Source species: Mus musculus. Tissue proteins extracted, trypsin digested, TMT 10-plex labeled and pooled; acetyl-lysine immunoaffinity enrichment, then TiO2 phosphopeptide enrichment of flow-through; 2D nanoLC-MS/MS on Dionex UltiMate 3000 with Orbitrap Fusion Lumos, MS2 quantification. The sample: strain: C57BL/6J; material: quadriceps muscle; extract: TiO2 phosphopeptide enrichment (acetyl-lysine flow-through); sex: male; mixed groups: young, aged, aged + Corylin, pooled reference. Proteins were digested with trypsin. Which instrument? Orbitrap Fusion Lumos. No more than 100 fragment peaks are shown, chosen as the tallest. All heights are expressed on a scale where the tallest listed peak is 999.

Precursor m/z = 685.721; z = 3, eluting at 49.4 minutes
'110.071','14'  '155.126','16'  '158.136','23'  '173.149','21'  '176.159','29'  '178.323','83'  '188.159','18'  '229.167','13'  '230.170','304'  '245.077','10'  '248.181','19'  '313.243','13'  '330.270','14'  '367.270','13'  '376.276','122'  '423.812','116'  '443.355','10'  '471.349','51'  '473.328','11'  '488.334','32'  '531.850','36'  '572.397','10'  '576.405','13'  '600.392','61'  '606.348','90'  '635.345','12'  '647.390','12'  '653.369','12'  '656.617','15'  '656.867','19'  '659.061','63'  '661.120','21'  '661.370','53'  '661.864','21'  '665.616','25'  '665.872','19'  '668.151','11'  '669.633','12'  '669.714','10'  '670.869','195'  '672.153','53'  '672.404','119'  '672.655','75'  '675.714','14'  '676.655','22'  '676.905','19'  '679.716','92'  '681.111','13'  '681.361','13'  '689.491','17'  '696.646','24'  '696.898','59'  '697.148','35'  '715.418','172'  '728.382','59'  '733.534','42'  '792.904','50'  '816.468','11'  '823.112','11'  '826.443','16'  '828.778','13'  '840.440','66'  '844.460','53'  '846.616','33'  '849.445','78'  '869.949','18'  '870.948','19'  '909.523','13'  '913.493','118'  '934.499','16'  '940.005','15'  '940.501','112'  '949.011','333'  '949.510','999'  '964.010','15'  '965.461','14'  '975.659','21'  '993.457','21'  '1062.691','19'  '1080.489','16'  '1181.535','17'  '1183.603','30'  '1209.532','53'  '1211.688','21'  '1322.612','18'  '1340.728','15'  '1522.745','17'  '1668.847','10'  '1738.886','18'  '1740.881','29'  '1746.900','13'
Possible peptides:
1. K[TMT6plex]LEDEC[Methylthio]SELK[TMT6plex]K[TMT6plex] 0.90
2. [TMT6plex]-KLEDEC[Methylthio]SELK[TMT6plex]K[TMT6plex] 0.05
Positional isomers that this scan does not fully resolve.
Elemental formula: C80[13C]12H158N17[15N]3O27S2 | Calculated mass: 2054.1360 Da | Matched intensity: 41% | Cleavages seen: 10 of 10 | Precursor neutral mass: 2054.141 Da
Annotation, taking the likeliest candidate:
mz,ion
230.170,tag ion
330.270,a1
367.270,y2++
376.276,y1
423.812,y3++
443.355,a2
471.349,b2
488.334,y4++
531.850,y5++
572.397,a3
600.392,b3
606.348,y6++
661.864,y7-H2O++
670.869,y7++
679.716,precursor-H2O+++
715.418,b4
728.382,y8++
733.534,y2
792.904,y9++
816.468,a5
826.443,b5-H2O
840.440,b10++
844.460,b5
846.616,y3
849.445,y10++
965.461,a6
975.659,y4
993.457,b6
1062.691,y5
1080.489,b7
1181.535,a8
1209.532,b8
1211.688,y6
1322.612,b9
1340.728,y7